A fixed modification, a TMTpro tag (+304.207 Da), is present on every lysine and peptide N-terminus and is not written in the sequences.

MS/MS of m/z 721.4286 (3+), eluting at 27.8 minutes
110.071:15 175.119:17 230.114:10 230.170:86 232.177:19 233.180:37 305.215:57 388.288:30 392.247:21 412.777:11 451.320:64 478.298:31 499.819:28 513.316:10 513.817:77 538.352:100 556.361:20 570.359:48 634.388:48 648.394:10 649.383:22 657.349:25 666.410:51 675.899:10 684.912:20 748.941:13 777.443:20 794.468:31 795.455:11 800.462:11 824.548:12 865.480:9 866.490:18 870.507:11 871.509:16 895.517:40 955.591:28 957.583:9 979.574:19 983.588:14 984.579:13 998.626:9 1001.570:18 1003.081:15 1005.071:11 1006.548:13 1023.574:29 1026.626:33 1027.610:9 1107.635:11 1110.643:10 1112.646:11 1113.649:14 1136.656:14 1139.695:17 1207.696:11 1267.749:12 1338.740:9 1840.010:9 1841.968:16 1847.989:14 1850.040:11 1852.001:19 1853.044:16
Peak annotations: y1 (451.32); y2 (538.35); y3 (666.41); y4 (794.47); y5 (895.52); y6 (1023.57); y7 (1136.66); y8 (1207.70); y9 (1338.74); b1 (392.25); b2 (824.55); b2(2+) (412.78); b3 (955.59); b3(2+) (478.30); b4 (1026.63); b4(2+) (513.82); b5(2+) (570.36); b6(2+) (634.39); b7(2+) (684.91); b8(2+) (748.94); y3-H2O (648.39); y3-NH3 (649.38); y4-NH3 (777.44); y6-NH3 (1006.55); a4 (998.63); QT internal (230.11); whole tag (305.22)
Candidate: SKMAIQTQQSK
Conf.: very strong
Modifications: only the fixed ones; Formula: C75[13C]21H167N19[15N]6O27S; Monoisotopic mass: 2161.2711 Da; Matched intensity: 57%; Bonds covered: 10 of 10; Protein's organism: Homo sapiens; Order not fixed by the main ion series: none

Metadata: The sample material stems from Homo sapiens. Experimental condition: strain: LNCaP; material: nuclear lysate. Proteins were cut into peptides with trypsin. These are HCD spectra acquired on Orbitrap Exploris 480.